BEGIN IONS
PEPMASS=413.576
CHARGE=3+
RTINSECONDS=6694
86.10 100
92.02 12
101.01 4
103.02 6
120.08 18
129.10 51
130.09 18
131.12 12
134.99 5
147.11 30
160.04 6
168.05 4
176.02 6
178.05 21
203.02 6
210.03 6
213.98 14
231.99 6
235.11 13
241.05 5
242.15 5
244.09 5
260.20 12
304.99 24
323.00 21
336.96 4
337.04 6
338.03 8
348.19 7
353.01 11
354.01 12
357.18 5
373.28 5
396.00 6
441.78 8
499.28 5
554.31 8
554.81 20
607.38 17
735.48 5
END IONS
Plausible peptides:
#1 LQDFKSFLLK, 0.99
Calculated monoisotopic mass: 1237.7071 Da | Matched intensity: 62% | Cleavages seen: 7 of 9 | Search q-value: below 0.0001
Labelled peaks: 86.10 [imm. L/I]; 120.08 [imm. F]; 129.10 [y1-H2O]; 130.09 [y1-NH3]; 147.11 [y1]; 235.11 [internal SF]; 242.15 [b2]; 244.09 [internal QD]; 260.20 [y2]; 348.19 [internal SFL]; 357.18 [b3]; 373.28 [y3]; 441.78 [y7^2]; 499.28 [y8^2]; 554.31 [y9-H2O^2]; 554.81 [y9-NH3^2]; 607.38 [y5]; 735.48 [y6]

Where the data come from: Species in the dataset: Homo sapiens and Mus musculus. The proteins had been digested by trypsin. The mass spectrometer used for acquisition was Q Exactive.